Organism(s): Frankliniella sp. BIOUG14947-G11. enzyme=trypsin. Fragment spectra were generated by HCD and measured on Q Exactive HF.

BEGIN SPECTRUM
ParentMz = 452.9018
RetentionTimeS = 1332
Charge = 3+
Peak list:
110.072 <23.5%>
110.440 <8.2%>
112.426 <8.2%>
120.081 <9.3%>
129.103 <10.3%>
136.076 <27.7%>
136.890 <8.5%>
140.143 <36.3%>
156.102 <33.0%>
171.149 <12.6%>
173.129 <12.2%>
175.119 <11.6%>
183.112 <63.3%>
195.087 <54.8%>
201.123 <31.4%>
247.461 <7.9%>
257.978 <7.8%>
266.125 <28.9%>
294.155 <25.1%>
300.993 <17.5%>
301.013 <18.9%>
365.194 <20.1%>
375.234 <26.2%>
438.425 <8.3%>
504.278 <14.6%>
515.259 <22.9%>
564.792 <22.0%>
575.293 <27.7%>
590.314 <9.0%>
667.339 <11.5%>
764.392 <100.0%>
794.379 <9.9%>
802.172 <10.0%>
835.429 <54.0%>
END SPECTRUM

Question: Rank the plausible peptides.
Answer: EVVGHAPYEK[Lactyl]R, highly likely

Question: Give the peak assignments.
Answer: 110.072 imm H, 136.076 imm Y, 175.119 y1, 195.087 int GH, 201.123 a2, 266.125 int GHA, 294.155 int VGH, 365.194 int VGHA, 375.234 y2, 504.278 y3, 515.259 y8(2+), 564.792 y9(2+), 575.293 b6-H2O, 667.339 y4, 764.392 y5, 835.429 y6